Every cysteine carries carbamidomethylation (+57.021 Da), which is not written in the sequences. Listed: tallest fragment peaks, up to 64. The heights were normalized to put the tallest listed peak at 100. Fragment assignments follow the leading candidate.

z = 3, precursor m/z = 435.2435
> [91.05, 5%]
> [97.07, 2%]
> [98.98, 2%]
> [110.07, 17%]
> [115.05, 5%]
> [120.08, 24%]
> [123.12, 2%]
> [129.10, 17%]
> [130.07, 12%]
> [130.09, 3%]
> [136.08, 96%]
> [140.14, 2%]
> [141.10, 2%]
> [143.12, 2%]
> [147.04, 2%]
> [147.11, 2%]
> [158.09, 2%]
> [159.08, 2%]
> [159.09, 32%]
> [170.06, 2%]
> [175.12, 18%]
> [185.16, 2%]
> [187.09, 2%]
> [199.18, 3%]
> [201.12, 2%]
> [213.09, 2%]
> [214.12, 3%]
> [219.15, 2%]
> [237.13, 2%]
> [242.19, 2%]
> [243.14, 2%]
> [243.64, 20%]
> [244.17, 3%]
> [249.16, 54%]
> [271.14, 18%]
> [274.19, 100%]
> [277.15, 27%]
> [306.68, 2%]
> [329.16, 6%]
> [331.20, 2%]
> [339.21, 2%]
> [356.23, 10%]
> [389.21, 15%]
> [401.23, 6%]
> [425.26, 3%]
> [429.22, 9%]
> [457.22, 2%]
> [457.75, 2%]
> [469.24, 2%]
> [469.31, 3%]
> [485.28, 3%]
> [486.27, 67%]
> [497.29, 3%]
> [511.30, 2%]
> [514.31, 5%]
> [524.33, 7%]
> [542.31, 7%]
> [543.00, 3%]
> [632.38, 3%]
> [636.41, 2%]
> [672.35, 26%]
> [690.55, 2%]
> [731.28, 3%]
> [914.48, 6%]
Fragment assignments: y2 274.19, Imm-Y 136.08, y4 486.27, a2 249.16, Imm-W 159.09, b2 277.15, y5 672.35, y4++ 243.64, y1 175.12, y3 389.21, internal LK[GG] 356.23, internal K[GG]W 429.22, internal LK[GG]W 542.31, internal K[GG]W-CO 401.23, y6 914.48, b4 632.38, y4-NH3 469.24, internal PD 213.09, y1-NH3 158.09, y6++ 457.75
Sequences that fit:
#1 YLLK[GG]WPDVR	confident, 99%
Modifications: a diglycine remnant of ubiquitin on K4 | Theoretical neutral mass: 1302.7085 Da | Mass error: +0.2 ppm | Explained intensity: 72% | Backbone bonds with an ion: 7 of 8 | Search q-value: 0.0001 | Organism: Mus musculus

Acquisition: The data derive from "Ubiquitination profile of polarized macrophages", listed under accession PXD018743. organism=Mus musculus. Conditions of this sample: material: macrophages; treatment: lipopolysaccharide; extract: K-ε-GG ubiquitin remnant peptide enrichment. Digestion was done with trypsin. Setup: Q Exactive, HCD.